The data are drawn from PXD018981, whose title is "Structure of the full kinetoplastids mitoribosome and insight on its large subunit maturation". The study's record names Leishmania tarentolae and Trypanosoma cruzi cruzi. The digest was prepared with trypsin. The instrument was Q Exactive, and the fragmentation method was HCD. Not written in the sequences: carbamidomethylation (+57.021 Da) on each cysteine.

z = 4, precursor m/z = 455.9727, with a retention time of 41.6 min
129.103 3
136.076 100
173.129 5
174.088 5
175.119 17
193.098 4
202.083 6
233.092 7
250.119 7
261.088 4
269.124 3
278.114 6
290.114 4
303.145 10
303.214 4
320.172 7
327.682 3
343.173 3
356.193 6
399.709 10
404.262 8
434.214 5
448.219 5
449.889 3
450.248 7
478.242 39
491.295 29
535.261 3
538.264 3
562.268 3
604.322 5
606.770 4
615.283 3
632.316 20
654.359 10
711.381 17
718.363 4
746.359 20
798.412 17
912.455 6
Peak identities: 175.119 y1; 303.214 y2; 404.262 y3; 491.295 y4; 654.359 y5; 327.682 y5(2+); 711.381 y6; 356.193 y6(2+); 798.412 y7; 399.709 y7(2+); 912.455 y8; 538.264 y9(2+); 320.172 b2; 478.242 b4; 632.316 b6; 746.359 b7; 448.219 y8-NH3(2+); 303.145 b2-NH3; 615.283 b6-NH3; 450.248 a4; 604.322 a6; 718.363 a7; 174.088 int(NS-CO); 202.083 int(NS); 250.119 int(NY-CO); 269.124 int(PGN); 278.114 int(NY); 136.076 imm Y
Putative IDs:
#1 YRTGPGNYNSGYSTKR (firm)
Elemental formula: C78H117N25O26; Theoretical neutral mass: 1819.8602 Da; Error: +0.8 ppm; Protein match: Uncharacterized protein (LtaPh_1507700, A0A640KDV4); Location: 56-71; Neutral mass: 1819.862 Da; Order taken from the database: Y1-R2, T3-G4, P5-G6